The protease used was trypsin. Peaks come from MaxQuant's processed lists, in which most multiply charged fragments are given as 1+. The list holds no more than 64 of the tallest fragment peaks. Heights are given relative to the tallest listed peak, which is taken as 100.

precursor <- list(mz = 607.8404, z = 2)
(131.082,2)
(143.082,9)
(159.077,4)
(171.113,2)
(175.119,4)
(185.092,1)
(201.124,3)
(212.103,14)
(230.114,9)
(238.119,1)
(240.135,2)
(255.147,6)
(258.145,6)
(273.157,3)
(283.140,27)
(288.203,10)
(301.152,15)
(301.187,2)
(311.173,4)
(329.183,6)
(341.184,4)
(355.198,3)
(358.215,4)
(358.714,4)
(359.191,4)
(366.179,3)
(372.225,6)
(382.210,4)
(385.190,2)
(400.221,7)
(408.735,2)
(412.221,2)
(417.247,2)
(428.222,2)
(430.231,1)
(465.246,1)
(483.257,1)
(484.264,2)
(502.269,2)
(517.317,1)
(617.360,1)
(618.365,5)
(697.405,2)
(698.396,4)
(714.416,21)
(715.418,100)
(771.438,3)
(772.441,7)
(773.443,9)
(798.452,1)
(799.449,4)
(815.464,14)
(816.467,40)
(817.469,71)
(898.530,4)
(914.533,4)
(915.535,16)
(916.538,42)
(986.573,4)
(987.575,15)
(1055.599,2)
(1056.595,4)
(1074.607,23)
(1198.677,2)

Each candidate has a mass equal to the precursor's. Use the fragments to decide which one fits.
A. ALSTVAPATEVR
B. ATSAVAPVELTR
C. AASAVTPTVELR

The answer is AASAVTPTVELR, option C. Ion matches (b and y): 1 for A, 4 for B and 11 for C.

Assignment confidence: very high
Marked peaks:
143.082: b2
175.119: y1
212.103: b3-H2O
230.114: b3
240.135: internal SAV-H2O
258.145: internal SAV
273.157: a4
283.140: b4-H2O
288.203: y2
301.152: b4
329.183: internal ASAV
359.191: internal SAVT
372.225: a5
382.210: b5-H2O
400.221: b5
417.247: y3
483.257: b6-H2O
617.360: y5
714.416: y6
815.464: y7
914.533: y8